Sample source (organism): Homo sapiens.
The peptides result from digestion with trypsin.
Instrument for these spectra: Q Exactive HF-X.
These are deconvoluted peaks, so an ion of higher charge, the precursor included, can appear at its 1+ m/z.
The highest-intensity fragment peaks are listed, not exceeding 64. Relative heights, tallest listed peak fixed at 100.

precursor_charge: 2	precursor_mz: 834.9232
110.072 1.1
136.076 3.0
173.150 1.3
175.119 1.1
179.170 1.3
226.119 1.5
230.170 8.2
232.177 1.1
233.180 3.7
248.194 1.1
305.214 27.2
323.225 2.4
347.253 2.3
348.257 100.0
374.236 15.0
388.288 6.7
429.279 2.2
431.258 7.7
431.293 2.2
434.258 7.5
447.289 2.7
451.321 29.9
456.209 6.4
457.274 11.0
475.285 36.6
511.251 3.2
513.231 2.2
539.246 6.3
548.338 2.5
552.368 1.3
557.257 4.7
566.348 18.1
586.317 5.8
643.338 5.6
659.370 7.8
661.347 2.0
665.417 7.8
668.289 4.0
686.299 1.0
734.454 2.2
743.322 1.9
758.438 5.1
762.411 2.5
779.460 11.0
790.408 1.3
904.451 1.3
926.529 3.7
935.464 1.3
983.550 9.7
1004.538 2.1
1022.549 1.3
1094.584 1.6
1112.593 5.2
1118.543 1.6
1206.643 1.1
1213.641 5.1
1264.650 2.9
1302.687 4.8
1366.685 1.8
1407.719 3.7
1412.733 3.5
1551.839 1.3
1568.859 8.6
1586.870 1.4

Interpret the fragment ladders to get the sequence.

Given a precursor m/z of 834.9232 and a charge of 2+, the neutral mass equals 1667.832 Da.

y series (read from the C-terminus; start 19.018, water plus a proton):
y1 451.321: +432.303 = K(+304.21)
y2 566.348: +115.027 = D
y3 665.417: +99.069 = V
y4 779.460: +114.043 = N
y5 926.529: +147.069 = F
y6 983.550: +57.021 = G
y7 1112.593: +129.043 = E
y8 1213.641: +101.048 = T
Step from the last y ion to MH+: 455.20 = C(+47.98) with the terminal +304.21

b-ion ladder, read starting at the N-terminus, from a single proton (1.007):
b1 456.209: +455.202 = C(+47.98) with the terminal +304.21
b2 557.257: +101.048 = T
b3 686.299: +129.042 = E
b4 743.322: +57.023 = G

The spectrum matches [TMTpro]-C[Trioxidation]TEGFNVDK[TMTpro], whose calculated mass is 1667.832 Da.

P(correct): 90%
Fragment ions: 305.214 = whole tag | 451.321 = y1 | 456.209 = b1 | 539.246 = b2-18 | 548.338 = y2-18 | 557.257 = b2 | 566.348 = y2 | 665.417 = y3 | 668.289 = b3-18 | 686.299 = b3 | 743.322 = b4 | 779.460 = y4 | 926.529 = y5 | 983.550 = y6 | 1094.584 = y7-18 | 1112.593 = y7 | 1213.641 = y8